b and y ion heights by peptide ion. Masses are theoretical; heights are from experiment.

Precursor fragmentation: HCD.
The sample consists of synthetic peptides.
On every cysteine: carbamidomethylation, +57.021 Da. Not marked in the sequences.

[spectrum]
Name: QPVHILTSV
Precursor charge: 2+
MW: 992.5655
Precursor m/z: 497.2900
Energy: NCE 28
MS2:
118.09   41 y1,
205.12   100 y2,
306.17   21 y3,
419.25   3 y4,
438.75   2 b8++,
575.33   3 b5,
688.41   6 b6,
768.46   2 y7,
789.46   5 b7,
865.51   2 y8,
876.49   6 b8

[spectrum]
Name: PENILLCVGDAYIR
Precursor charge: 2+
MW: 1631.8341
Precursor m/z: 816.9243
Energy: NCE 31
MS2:
175.12   10 y1,
227.10   28 b2,
288.20   3 y2,
341.15   87 b3,
451.27   4 y3,
454.23   51 b4,
522.30   39 y4,
567.31   23 b5,
637.33   4 y5,
680.40   9 b6,
694.35   36 y6,
793.42   23 y7,
840.43   3 b7,
953.45   86 y8,
1066.54   100 y9,
1179.62   85 y10,
1292.70   12 y11,
1406.75   20 y12,
1535.79   5 y13

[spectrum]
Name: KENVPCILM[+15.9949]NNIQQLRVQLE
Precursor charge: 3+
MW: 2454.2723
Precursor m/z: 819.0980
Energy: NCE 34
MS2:
148.06   73 y1,
258.14   29 b2,
261.14   46 y2,
364.67   6 b6++,
372.19   19 b3,
443.26   47 y7++,
471.26   88 b4,
568.31   11 b5,
644.37   45 y5,
665.32   8 b11++,
728.34   24 b6,
757.46   37 y6,
841.42   46 b7,
885.52   57 y7,
944.49   8 y15++,
954.51   25 b8,
1013.57   100 y8,
1034.05   8 b17++,
1101.54   10 b9,
1126.66   29 y9,
1354.74   12 y11

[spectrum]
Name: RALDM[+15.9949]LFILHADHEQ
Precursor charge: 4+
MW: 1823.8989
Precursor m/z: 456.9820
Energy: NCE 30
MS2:
147.08   19 y1,
228.15   8 b2,
228.63   1 b4++,
276.12   3 y2,
302.15   15 b5++,
341.23   20 b3,
368.65   20 y6++,
413.18   7 y3,
425.20   20 y7++,
432.23   6 b7++,
456.26   100 b4,
481.74   11 y8++,
528.20   6 y4,
555.27   34 y9++,
599.24   19 y5,
603.29   43 b5,
611.81   10 y10++,
716.38   8 b6,
736.30   23 y6,
849.38   16 y7,
962.47   2 y8

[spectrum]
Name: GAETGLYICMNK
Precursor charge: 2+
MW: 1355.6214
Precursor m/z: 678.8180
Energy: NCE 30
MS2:
129.07   46 b2,
147.11   12 y1,
258.11   25 b3,
261.16   24 y2,
359.16   12 b4,
392.20   23 y3,
414.69   2 y6++,
416.18   8 b5,
471.23   2 y7++,
499.74   1 y8++,
529.26   10 b6,
550.27   3 y9++,
552.23   73 y4,
665.31   59 y5,
692.33   5 b7,
805.41   2 b8,
828.37   100 y6,
941.46   27 y7,
998.48   72 y8,
1099.53   44 y9,
1228.57   6 y10

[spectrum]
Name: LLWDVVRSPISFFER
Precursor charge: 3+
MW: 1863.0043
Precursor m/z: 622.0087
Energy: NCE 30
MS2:
175.12   4 y1,
227.18   10 b2,
451.23   2 y3,
569.80   2 y9++,
598.30   3 y4,
619.34   10 y10++,
668.87   18 y11++,
685.33   6 y5,
726.39   36 y12++,
819.43   100 y13++,
875.97   15 y14++,
895.47   2 y7,
982.50   2 y8

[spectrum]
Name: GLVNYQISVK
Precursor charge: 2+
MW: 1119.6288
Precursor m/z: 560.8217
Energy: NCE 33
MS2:
147.11   23 y1,
171.11   62 b2,
246.18   10 y2,
270.18   14 b3,
333.21   54 y3,
369.21   2 y6++,
384.22   3 b4,
426.23   1 y7++,
446.30   38 y4,
475.77   2 y8++,
547.29   3 b5,
574.36   28 y5,
737.42   56 y6,
851.46   100 y7,
950.53   37 y8

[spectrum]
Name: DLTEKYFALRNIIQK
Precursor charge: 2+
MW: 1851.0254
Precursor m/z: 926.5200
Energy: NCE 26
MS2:
147.11   13 y1,
275.17   35 y2,
388.26   19 y3,
459.21   9 b4,
615.38   11 y5,
697.42   37 y11++,
732.90   23 b12++,
750.37   26 b6,
761.94   15 y12++,
771.48   15 y6,
789.44   33 b13++,
812.46   36 y13++,
853.47   100 b14++,
869.01   41 y14++,
884.57   15 y7,
955.60   25 y8,
968.47   10 b8,
1081.56   11 b9,
1102.67   30 y9,
1237.66   9 b10,
1265.74   39 y10,
1464.78   11 b12,
1577.87   35 b13

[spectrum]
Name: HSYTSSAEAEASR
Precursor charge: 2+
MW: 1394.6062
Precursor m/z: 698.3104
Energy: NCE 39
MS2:
175.12   23 y1,
225.10   100 b2,
262.15   6 y2,
333.19   27 y3,
388.16   9 b3,
462.23   4 y4,
489.21   2 b4,
533.27   25 y5,
576.24   1 b5,
662.31   6 y6,
733.35   8 y7,
820.38   13 y8,
863.35   2 b8,
907.41   22 y9,
1008.46   30 y10,
1171.52   36 y11,
1258.55   42 y12

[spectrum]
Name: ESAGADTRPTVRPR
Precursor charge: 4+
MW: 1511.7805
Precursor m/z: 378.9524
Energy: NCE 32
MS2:
175.12   10 y1,
217.08   2 b2,
272.17   6 y2,
328.20   100 y8+++,
363.22   19 y6++,
366.54   5 y9+++,
390.22   10 y10+++,
409.23   88 y11+++,
432.91   36 y12+++,
461.92   3 y13+++,
491.80   13 y8++,
549.31   5 y9++,
584.83   4 y10++,
613.34   13 y11++,
725.44   3 y6

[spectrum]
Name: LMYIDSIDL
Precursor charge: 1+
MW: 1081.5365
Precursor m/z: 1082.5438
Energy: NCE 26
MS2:
245.13   37 b2,
247.13   6 y2,
360.21   5 y3,
408.20   100 b3,
521.28   31 b4,
636.31   45 b5,
675.36   12 y6,
723.34   63 b6,
836.42   20 b7,
951.45   34 b8

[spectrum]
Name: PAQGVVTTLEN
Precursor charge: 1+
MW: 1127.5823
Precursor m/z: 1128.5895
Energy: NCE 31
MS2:
169.10   5 b2,
262.10   5 y2,
297.16   66 b3,
354.18   54 b4,
453.25   100 b5,
552.31   62 b6,
653.36   23 b7,
754.41   10 b8,
867.49   8 b9,
996.54   9 b10

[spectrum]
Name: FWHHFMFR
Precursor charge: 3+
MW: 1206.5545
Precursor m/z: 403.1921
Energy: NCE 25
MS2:
175.12   7 y1,
300.65   4 y4++,
304.64   2 b4++,
322.19   11 y2,
334.15   7 b2,
369.18   39 y5++,
378.17   2 b5++,
437.71   100 y6++,
453.23   19 y3,
471.21   9 b3,
530.75   49 y7++,
600.30   38 y4,
608.27   4 b4,
737.36   50 y5,
874.41   2 y6